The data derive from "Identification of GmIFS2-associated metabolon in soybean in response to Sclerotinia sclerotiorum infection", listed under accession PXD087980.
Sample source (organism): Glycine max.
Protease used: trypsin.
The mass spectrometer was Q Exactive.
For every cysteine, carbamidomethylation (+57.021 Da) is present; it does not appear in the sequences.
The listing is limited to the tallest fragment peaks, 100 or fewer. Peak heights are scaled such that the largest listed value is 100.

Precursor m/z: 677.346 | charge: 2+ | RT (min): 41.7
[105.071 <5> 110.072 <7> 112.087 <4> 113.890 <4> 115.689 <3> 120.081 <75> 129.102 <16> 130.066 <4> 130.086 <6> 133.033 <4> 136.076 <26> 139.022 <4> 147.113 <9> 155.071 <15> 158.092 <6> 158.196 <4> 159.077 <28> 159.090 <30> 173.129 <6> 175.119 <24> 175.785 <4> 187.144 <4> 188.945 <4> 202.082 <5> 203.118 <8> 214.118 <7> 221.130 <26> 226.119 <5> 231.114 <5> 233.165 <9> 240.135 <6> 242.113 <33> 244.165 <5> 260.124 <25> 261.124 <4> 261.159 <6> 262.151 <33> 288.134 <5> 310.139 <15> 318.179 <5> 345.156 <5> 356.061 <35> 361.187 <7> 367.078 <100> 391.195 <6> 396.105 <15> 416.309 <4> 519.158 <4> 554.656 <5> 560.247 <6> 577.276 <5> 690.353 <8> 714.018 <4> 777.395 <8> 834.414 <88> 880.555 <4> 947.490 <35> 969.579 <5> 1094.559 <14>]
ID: TGTFLGSLWESR
How sure: 0.99
Monoisotopic mass: 1352.6725 Da
Explained intensity: 53%
Precursor neutral mass: 1352.677 Da
Peak identities: imm(R-NH3) = 112.087, imm(F) = 120.081, y1-NH3 = 158.092, b2 = 159.077, imm(W) = 159.090, y1 = 175.119, internal FL-CO = 233.165, b3-H2O = 242.113, b3 = 260.124, internal FL = 261.159, y2 = 262.151, internal FLG = 318.179, y3 = 391.195, y4-NH3 = 560.247, y4 = 577.276, y5 = 690.353, y6 = 777.395, y7 = 834.414, y8 = 947.490, y9 = 1094.559